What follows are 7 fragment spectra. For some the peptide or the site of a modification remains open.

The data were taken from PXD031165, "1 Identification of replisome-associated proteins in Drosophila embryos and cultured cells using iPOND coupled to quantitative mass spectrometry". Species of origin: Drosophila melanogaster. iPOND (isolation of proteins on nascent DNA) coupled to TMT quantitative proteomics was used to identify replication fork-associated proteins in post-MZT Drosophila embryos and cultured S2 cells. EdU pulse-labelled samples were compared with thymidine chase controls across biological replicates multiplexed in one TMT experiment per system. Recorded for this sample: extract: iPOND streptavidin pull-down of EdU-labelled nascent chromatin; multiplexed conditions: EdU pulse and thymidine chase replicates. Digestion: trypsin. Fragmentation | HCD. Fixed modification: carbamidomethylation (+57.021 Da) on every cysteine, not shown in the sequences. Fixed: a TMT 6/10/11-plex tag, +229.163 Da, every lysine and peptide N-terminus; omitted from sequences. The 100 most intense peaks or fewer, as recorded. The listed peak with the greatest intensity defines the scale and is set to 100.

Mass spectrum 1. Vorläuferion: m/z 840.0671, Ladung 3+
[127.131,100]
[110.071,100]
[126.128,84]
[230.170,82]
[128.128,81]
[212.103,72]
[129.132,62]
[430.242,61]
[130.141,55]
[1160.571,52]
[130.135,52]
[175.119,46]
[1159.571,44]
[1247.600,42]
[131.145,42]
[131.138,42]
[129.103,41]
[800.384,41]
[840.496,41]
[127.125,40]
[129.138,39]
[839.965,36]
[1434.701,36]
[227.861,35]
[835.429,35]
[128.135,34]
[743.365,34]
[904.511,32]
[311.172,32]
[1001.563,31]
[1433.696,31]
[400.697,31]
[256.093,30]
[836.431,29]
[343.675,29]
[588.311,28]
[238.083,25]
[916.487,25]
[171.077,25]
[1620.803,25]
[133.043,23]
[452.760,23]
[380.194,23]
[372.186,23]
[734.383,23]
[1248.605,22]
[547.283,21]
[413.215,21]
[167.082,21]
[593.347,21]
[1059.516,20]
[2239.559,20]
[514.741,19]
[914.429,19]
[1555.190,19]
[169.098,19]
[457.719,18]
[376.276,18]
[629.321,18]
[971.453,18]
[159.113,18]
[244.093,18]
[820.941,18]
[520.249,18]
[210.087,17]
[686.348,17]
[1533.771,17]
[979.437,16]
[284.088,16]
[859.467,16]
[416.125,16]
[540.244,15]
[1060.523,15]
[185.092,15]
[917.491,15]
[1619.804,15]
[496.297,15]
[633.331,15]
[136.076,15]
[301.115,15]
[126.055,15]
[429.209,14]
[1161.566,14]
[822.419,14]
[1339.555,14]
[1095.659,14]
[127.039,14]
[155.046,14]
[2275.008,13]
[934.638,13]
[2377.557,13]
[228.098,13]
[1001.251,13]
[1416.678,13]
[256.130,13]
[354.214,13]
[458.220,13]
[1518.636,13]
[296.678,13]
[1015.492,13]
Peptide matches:
1) GGGGGGGGGGGGGGSSGVGADGTGLGTPGTR with an M+1 precursor | 0.90
Matched intensity: 42%
Annotation: 126.128: reporter ion | 127.125: reporter ion | 127.131: reporter ion | 128.128: reporter ion | 128.135: reporter ion | 129.132: reporter ion | 129.138: reporter ion | 130.135: reporter ion | 130.141: reporter ion | 131.138: reporter ion | 131.145: reporter ion | 175.119: y1 | 230.170: tag ion | 413.215: y4-NH3 | 430.242: y4 | 588.311: y6 | 629.321: b7 | 686.348: b8 | 743.365: b9 | 800.384: b10 | 859.467: y9 | 914.429: b12 | 916.487: y10 | 917.491: y10 isotope | 971.453: b13 | 1159.571: y13 | 1160.571: y13 isotope | 1161.566: y13 2nd isotope

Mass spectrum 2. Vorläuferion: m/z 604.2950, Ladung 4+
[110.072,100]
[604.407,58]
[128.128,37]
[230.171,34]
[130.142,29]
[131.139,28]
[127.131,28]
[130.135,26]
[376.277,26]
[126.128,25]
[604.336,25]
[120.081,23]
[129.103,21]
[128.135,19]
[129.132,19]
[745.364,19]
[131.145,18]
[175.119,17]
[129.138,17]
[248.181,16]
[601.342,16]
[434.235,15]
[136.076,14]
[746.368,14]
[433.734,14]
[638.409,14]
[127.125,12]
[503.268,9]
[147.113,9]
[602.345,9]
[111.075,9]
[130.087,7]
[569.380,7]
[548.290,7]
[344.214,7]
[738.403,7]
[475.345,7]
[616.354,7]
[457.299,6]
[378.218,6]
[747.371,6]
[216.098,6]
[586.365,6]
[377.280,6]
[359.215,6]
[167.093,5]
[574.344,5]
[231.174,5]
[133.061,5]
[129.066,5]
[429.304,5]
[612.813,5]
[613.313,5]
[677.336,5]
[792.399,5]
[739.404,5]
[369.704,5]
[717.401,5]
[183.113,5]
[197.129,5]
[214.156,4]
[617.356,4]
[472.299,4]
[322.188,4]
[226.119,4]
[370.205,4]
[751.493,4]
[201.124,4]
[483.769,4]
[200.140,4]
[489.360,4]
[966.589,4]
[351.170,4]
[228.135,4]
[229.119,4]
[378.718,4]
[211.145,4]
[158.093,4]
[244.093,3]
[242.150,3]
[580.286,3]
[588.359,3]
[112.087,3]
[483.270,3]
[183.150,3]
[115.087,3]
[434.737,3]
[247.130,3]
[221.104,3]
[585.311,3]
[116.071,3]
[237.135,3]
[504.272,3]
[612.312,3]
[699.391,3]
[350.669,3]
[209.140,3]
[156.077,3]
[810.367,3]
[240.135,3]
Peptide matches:
1) EIEHQVEEEHLPQRM[Oxidation]DF with an M+3 precursor | 0.35
Annotation: 110.072: immonium H | 111.075: immonium H isotope | 112.087: immonium R-NH3 | 120.081: immonium F | 126.128: reporter ion | 127.125: reporter ion | 127.131: reporter ion | 128.128: reporter ion | 128.135: reporter ion | 129.132: reporter ion | 129.138: reporter ion | 130.135: reporter ion | 130.142: reporter ion | 131.139: reporter ion | 131.145: reporter ion | 230.171: tag ion | 231.174: tag ion isotope | 359.215: b1 | 369.704: b4++ | 370.205: b4++ isotope | 433.734: b5++ | 434.235: b5++ isotope | 434.737: b5++ 2nd isotope | 472.299: b2 | 483.270: b6++ | 483.769: b6++ isotope | 601.342: b3 | 602.345: b3 isotope | 612.312: b8++ | 612.813: b8++ isotope | 613.313: b8++ 2nd isotope | 738.403: b4 | 739.404: b4 isotope | 745.364: b10++

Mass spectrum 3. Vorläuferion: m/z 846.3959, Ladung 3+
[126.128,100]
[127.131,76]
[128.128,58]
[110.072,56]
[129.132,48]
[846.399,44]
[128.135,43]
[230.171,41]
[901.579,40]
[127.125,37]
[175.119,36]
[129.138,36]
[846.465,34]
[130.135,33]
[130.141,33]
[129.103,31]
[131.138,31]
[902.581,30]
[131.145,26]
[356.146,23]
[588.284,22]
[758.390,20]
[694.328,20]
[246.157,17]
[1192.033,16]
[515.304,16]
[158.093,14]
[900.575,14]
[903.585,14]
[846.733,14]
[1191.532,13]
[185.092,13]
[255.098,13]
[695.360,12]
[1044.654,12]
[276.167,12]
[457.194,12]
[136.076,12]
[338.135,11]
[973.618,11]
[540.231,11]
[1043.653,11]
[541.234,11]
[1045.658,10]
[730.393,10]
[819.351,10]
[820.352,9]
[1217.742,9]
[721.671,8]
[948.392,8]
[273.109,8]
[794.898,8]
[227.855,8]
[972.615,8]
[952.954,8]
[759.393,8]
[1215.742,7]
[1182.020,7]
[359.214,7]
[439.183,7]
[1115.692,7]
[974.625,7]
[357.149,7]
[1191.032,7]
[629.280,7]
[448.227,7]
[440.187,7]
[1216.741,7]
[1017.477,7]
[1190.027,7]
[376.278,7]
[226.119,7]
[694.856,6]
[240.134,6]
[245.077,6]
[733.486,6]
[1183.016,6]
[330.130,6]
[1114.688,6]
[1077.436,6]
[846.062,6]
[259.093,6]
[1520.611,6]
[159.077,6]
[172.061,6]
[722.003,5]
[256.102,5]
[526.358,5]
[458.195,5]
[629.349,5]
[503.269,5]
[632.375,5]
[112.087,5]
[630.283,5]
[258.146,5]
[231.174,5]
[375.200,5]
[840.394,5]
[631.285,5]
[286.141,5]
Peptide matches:
1) ENDKAEENAEEGEEEEAR with an M+1 precursor | 0.99
Matched intensity: 52%
Annotation: 112.087: immonium R-NH3 | 126.128: reporter ion | 127.125: reporter ion | 127.131: reporter ion | 128.128: reporter ion | 128.135: reporter ion | 129.132: reporter ion | 129.138: reporter ion | 130.135: reporter ion | 130.141: reporter ion | 131.138: reporter ion | 131.145: reporter ion | 158.093: y1-NH3 | 175.119: y1 | 230.171: tag ion | 231.174: tag ion isotope | 246.157: y2 | 359.214: b1 | 375.200: y3 | 588.284: b3 | 694.856: b8++ | 695.360: b8++ isotope | 794.898: b10++ | 819.351: y7 | 820.352: y7 isotope | 840.394: precursor-NH3+++ | 846.062: precursor+++ | 846.399: precursor+++ isotope | 846.733: precursor+++ 2nd isotope | 948.392: y8 | 1077.436: y9 | 1520.611: y13

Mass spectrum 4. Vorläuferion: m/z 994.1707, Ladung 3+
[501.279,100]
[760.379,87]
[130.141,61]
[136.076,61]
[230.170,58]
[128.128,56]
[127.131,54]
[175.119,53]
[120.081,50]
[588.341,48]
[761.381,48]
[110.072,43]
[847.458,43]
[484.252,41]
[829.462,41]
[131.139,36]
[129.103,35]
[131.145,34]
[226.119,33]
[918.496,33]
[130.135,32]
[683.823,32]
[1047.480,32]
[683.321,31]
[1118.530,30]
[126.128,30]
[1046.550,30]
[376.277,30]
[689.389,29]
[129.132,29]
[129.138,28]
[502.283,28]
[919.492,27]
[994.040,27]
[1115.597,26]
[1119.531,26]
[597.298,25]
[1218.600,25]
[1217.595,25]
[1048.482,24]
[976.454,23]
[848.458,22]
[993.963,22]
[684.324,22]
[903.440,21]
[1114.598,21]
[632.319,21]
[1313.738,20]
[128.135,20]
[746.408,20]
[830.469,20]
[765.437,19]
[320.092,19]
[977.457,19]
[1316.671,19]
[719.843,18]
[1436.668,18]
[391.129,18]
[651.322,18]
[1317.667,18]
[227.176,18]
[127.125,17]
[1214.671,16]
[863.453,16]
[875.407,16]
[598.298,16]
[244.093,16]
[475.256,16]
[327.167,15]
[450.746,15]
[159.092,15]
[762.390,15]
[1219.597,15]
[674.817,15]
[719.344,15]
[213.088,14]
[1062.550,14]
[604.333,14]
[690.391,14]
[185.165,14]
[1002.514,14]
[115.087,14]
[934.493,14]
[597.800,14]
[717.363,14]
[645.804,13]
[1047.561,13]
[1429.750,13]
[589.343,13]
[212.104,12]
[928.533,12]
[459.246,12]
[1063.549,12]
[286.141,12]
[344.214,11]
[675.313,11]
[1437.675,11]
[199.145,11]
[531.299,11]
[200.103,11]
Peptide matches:
1) NMITGTAQM[Oxidation]DGAILVVAATDGAMPQTR with an M+2 precursor | 0.99
Matched intensity: 59%
Annotation: 126.128: reporter ion | 127.125: reporter ion | 127.131: reporter ion | 128.128: reporter ion | 128.135: reporter ion | 129.132: reporter ion | 129.138: reporter ion | 130.135: reporter ion | 130.141: reporter ion | 131.139: reporter ion | 131.145: reporter ion | 175.119: y1 | 230.170: tag ion | 244.093: int DGA | 320.092: int M[Oxidation]DG | 327.167: int PQT | 344.214: b1 | 391.129: int QM[Oxidation]D | 475.256: b2 | 484.252: y4-NH3 | 501.279: y4 | 502.283: y4 isotope | 588.341: b3 | 589.343: b3 isotope | 632.319: y5 | 689.389: b4 | 690.391: b4 isotope | 746.408: b5 | 760.379: y7 | 761.381: y7 isotope | 762.390: y7 2nd isotope | 847.458: b6 | 848.458: b6 isotope | 875.407: y8 | 918.496: b7 | 919.492: b7 isotope | 976.454: y9 | 977.457: y9 isotope | 1046.550: b8 | 1047.561: b8 isotope | 1118.530: y11 | 1119.531: y11 isotope | 1217.595: y12 | 1218.600: y12 isotope | 1219.597: y12 2nd isotope | 1316.671: y13 | 1317.667: y13 isotope | 1429.750: y14 | 1436.668: b12 | 1437.675: b12 isotope

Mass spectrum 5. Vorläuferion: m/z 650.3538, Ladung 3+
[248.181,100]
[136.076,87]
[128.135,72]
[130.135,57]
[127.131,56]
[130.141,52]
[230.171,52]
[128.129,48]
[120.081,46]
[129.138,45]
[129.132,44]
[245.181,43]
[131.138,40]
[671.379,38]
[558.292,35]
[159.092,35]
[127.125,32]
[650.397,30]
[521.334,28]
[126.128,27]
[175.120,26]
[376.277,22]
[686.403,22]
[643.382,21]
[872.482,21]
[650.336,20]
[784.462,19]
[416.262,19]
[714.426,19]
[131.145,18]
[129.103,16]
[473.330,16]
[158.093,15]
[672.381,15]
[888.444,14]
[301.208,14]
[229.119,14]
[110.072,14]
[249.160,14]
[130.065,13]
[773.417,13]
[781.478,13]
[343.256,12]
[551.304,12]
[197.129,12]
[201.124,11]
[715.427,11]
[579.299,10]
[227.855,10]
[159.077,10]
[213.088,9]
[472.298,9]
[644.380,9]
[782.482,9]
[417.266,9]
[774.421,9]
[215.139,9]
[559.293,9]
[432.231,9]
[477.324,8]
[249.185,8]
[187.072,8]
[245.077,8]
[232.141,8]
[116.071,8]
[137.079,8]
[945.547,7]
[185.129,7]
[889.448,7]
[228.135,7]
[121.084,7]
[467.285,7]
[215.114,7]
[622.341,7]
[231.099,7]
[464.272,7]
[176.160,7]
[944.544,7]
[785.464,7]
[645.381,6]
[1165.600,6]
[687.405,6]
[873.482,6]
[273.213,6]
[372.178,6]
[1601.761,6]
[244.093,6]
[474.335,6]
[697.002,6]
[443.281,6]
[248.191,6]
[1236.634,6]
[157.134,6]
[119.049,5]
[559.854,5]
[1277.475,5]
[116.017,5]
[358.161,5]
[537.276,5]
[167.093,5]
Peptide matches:
1) APCIIYIDEIDAIGR with an M+1 precursor | 0.99
Matched intensity: 53%
Annotation: 126.128: reporter ion | 127.125: reporter ion | 127.131: reporter ion | 128.129: reporter ion | 128.135: reporter ion | 129.132: reporter ion | 129.138: reporter ion | 130.135: reporter ion | 130.141: reporter ion | 131.138: reporter ion | 131.145: reporter ion | 136.076: immonium Y | 137.079: immonium Y isotope | 158.093: y1-NH3 | 175.120: y1 | 215.114: y2-NH3 | 230.171: tag ion | 232.141: y2 | 273.213: a1 | 301.208: b1 | 358.161: int IDE | 416.262: y4 | 417.266: y4 isotope | 558.292: b3 | 559.293: b3 isotope | 643.382: a4 | 644.380: a4 isotope | 645.381: a4 2nd isotope | 671.379: b4 | 672.381: b4 isotope | 773.417: y7 | 774.421: y7 isotope | 784.462: b5 | 785.464: b5 isotope | 888.444: y8 | 889.448: y8 isotope

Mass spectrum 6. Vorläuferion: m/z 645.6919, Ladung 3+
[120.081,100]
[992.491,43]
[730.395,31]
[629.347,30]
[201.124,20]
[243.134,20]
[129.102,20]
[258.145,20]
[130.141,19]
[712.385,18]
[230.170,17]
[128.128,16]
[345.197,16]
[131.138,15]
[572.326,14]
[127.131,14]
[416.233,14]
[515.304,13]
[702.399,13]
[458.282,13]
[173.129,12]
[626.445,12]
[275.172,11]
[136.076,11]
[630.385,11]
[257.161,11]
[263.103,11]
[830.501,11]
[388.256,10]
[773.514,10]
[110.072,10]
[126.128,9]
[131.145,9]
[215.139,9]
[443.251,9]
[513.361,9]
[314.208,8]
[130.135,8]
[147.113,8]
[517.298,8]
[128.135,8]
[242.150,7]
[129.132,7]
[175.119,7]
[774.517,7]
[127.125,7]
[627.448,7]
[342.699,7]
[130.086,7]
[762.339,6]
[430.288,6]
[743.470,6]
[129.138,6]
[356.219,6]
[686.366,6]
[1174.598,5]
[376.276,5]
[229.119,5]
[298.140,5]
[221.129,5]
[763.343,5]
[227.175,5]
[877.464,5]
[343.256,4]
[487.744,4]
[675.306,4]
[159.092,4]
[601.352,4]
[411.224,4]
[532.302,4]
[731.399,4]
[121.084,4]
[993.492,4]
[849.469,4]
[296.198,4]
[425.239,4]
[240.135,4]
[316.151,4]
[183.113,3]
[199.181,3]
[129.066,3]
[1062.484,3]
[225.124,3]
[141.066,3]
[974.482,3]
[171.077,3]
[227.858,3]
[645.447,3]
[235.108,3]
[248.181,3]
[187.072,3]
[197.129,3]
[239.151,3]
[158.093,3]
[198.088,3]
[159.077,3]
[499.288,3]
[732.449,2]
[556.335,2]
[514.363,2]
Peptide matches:
1) LGLLFVGSGVSGGEEGAR with an M+1 precursor | 0.90
Matched intensity: 34%
Annotation: 120.081: immonium F | 121.084: immonium F isotope | 126.128: reporter ion | 127.125: reporter ion | 127.131: reporter ion | 128.128: reporter ion | 128.135: reporter ion | 129.132: reporter ion | 129.138: reporter ion | 130.135: reporter ion | 130.141: reporter ion | 131.138: reporter ion | 131.145: reporter ion | 158.093: y1-NH3 | 175.119: y1 | 230.170: tag ion | 343.256: b1 | 513.361: b3 | 514.363: b3 isotope | 626.445: b4 | 627.448: b4 isotope | 675.306: y7 | 762.339: y8 | 763.343: y8 isotope | 773.514: b5 | 774.517: b5 isotope | 1062.484: y12

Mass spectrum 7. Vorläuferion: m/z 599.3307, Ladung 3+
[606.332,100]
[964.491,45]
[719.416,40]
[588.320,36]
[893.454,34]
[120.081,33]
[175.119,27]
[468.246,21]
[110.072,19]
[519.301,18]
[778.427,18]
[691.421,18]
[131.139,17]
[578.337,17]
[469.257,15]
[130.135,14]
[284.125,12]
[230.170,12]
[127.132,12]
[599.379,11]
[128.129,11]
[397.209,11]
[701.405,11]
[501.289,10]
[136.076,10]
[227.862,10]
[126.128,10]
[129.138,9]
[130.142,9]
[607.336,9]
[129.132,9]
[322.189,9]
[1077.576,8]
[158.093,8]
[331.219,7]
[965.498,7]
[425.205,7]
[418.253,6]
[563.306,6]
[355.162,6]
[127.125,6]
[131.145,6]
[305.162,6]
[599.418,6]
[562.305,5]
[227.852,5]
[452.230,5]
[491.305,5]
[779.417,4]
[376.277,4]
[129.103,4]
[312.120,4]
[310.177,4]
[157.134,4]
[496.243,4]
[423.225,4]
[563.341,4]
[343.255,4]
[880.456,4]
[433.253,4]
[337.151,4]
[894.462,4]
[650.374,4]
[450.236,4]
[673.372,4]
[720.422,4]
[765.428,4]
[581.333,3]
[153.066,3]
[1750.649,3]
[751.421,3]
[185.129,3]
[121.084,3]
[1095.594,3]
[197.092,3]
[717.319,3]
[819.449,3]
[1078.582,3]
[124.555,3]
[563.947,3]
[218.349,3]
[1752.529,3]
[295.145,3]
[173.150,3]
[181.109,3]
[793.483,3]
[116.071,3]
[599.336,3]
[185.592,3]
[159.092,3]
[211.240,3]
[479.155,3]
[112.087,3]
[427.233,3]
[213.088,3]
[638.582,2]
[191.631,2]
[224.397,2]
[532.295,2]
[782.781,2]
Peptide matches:
1) TSTSIIADD[Dehydrated]VLFFR | 0.80
Annotation: 112.087: immonium R-NH3 | 120.081: immonium F | 121.084: immonium F isotope | 126.128: reporter ion | 127.125: reporter ion | 127.132: reporter ion | 128.129: reporter ion | 129.132: reporter ion | 129.138: reporter ion | 130.135: reporter ion | 130.142: reporter ion | 131.139: reporter ion | 131.145: reporter ion | 157.134: int IA-CO | 158.093: y1-NH3 | 175.119: y1 | 185.129: int IA | 197.092: int D[Dehydrated]V | 230.170: tag ion | 295.145: int FF | 305.162: y2-NH3 | 310.177: int D[Dehydrated]VL | 312.120: int DD[Dehydrated]V | 322.189: y2 | 331.219: b1 | 418.253: b2 | 425.205: int DD[Dehydrated]VL | 452.230: y3-NH3 | 469.257: y3 | 491.305: a3 | 501.289: b3-H2O | 519.301: b3 | 578.337: a4 | 588.320: b4-H2O | 599.336: precursor+++ | 606.332: b4 | 607.336: b4 isotope | 691.421: a5 | 701.405: b5-H2O | 719.416: b5 | 720.422: b5 isotope | 778.427: y6 | 893.454: y7 | 894.462: y7 isotope | 964.491: y8 | 965.498: y8 isotope | 1077.576: y9 | 1078.582: y9 isotope